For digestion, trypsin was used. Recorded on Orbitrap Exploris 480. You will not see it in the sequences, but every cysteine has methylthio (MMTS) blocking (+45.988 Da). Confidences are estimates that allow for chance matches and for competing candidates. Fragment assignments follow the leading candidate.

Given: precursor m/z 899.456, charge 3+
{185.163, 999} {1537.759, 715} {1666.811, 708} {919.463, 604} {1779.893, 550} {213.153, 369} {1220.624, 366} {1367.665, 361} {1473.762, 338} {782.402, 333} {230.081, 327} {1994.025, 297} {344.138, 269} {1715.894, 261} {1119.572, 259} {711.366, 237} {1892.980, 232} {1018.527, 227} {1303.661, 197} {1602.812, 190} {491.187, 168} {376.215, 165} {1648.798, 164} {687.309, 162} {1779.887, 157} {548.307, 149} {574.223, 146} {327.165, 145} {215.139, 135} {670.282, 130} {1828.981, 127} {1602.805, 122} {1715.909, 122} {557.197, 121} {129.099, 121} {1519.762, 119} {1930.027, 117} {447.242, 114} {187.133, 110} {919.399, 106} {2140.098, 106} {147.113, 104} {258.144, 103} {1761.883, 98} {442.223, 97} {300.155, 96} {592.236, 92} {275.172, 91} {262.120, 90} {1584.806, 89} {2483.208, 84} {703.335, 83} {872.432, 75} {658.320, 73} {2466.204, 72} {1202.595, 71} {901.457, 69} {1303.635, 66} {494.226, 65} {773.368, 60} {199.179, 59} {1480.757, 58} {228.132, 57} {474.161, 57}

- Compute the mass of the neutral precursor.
  The m/z less the proton mass (1.00728), all multiplied by 3, is 2695.346 Da.

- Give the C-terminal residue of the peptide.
  It is lysine (K).

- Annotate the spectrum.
  - y1, 147.113
- y2, 275.172
- y3, 376.215
- y5, 548.307
- y6, 711.366
- y7, 782.402
- y8, 919.463
- y9, 1018.527
- y10, 1119.572
- y11, 1220.624
- y12, 1367.665
- y13, 1480.757
- y14, 1537.759
- y15, 1666.811
- y16, 1779.893
- y17, 1892.980
- y18, 1994.025
- b4, 442.223
- b6, 703.335
- y2-NH3, 258.144
- y8-H2O, 901.457
- y11-H2O, 1202.595
- y12-CH4SO, 1303.661
- y14-CH4SO, 1473.762
- y14-H2O, 1519.762
- y15-CH4SO, 1602.812
- y15-H2O, 1648.798
- y16-CH4SO, 1715.894
- y16-H2O, 1761.883
- y17-CH4SO, 1828.981
- y18-CH4SO, 1930.027
- y22-H2O, 2466.204
- a2, 185.163
- internal-TI, 215.139
- internal-IN, 228.132
- internal-NF, 262.120
- internal-IEG, 300.155
- internal-NDNF, 491.187

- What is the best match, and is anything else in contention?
  VINDNFTIIEGLM(+15.99)TTVHAYTATQK
Estimated confidence: confident

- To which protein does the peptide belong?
  Glyceraldehyde-3-phosphate dehydrogenase (GAPDH, A0AAD8FZS8, Acipenser oxyrinchus), residues 161 to 184.

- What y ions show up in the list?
  y1, y2, y3, y5, y6, y7, y8, y9, y10, y11, y12, y13, y14, y15, y16, y17 and y18.

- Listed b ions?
  b4 and b6.

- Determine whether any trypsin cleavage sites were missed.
  Count: 0.